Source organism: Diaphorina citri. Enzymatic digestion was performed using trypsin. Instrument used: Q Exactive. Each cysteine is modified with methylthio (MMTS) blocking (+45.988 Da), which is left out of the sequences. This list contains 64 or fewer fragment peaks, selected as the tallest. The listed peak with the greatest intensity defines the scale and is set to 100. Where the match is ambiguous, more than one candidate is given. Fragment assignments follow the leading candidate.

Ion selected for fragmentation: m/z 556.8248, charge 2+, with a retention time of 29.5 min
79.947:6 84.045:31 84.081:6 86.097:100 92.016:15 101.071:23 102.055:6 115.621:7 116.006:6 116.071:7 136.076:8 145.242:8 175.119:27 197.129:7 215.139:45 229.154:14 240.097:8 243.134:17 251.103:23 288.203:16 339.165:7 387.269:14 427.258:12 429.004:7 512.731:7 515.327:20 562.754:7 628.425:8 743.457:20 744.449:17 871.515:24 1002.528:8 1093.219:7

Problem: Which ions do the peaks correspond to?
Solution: 175.119 [y(1) +R] | 288.203 [y(2) +I] | 387.269 [y(3) +V] | 515.327 [y(4) +Q] | 628.425 [y(5) +L] | 243.134 [b(2) +LE] | 215.139 [a(2)] | 84.045 [imm E-H2O] | 86.097 [imm L/I] | 101.071 [imm Q] | 102.055 [imm E]

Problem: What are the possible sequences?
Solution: {"LEQNLQVIR": 0.99}

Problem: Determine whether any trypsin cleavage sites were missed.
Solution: None.